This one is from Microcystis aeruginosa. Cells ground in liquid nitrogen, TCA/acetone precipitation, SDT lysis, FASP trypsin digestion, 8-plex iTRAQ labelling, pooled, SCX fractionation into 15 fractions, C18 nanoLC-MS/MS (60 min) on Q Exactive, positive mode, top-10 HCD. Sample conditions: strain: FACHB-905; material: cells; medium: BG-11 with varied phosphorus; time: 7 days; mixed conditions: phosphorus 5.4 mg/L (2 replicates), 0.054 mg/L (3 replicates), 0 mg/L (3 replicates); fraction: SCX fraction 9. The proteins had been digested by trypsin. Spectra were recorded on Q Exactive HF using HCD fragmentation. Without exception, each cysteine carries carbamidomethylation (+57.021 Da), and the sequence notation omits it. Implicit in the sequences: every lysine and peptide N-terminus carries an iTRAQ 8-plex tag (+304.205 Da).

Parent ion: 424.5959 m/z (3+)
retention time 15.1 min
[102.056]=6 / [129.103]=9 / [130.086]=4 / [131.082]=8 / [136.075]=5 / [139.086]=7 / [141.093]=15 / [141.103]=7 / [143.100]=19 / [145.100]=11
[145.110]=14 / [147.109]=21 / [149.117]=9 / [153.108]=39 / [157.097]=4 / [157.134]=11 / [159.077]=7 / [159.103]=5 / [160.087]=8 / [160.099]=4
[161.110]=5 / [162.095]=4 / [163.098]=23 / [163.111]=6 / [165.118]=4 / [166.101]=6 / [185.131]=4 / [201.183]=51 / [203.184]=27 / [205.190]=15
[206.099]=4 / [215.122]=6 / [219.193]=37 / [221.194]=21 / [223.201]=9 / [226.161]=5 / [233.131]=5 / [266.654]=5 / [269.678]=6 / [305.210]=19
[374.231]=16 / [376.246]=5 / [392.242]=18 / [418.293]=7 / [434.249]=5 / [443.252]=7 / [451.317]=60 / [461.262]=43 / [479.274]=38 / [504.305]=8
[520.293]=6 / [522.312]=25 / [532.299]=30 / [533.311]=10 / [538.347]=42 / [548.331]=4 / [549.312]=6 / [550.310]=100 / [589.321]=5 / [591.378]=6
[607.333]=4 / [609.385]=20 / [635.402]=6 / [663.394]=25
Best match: SSALASK, probability 95%
Modifications: only the fixed ones; Source protein: Carbamoyl phosphate synthase large chain (pyrA, B0JWX7); Taxon: Microcystis aeruginosa; Measured neutral mass: 1270.766 Da
What each peak is: SA-CO internal 131.08; SA internal 159.08; y1²⁺ 226.16; y2²⁺ 269.68; whole tag 305.21; b1 392.24; y1 451.32; b2-H2O 461.26; b2 479.27; a3 522.31; b3-H2O 532.30; y2 538.35; b3 550.31; y3-H2O 591.38; y3 609.39; a4 635.40; b4 663.39